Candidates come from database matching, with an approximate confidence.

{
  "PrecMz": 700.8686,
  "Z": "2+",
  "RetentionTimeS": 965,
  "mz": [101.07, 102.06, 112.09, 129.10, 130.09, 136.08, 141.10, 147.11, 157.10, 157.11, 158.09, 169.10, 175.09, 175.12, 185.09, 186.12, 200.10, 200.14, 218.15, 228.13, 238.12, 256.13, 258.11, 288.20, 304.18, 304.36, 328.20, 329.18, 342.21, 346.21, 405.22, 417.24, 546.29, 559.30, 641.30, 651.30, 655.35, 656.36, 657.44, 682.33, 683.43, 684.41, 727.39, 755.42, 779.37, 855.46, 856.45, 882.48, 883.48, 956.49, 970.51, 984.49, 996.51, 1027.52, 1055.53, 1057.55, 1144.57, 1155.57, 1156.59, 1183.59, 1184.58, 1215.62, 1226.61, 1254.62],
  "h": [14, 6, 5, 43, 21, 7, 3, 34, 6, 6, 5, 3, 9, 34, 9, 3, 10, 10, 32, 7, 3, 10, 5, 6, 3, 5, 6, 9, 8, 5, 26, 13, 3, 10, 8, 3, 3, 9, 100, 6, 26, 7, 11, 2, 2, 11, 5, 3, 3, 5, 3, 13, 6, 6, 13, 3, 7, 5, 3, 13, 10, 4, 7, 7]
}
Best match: R(+14.02)FSPGPAQEAQAK, probability 0.40
Neutral mass: 1399.723 Da
Peaks accounted for:
m/z 101.07: imm. Q
m/z 102.06: imm. E
m/z 129.10: y1-18
m/z 130.09: y1-17
m/z 147.11: y1
m/z 200.14: y2-18
m/z 218.15: y2
m/z 328.20: y3-18
m/z 329.18: y3-17
m/z 346.21: y3
m/z 405.22: b3
m/z 417.24: y4
m/z 546.29: y5
m/z 559.30: b5
m/z 656.36: b6
m/z 727.39: b7
m/z 855.46: b8
m/z 984.49: b9
m/z 996.51: y10
m/z 1055.53: b10
m/z 1183.59: b11
m/z 1254.62: b12

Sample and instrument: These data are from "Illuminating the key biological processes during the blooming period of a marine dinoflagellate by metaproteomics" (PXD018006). The material is from Prorocentrum donghaiense. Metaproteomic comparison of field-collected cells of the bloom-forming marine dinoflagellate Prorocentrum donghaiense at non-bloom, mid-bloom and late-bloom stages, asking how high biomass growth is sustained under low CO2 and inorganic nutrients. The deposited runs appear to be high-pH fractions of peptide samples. Digestion enzyme: trypsin. Fragmentation by HCD; spectra measured on Q Exactive HF.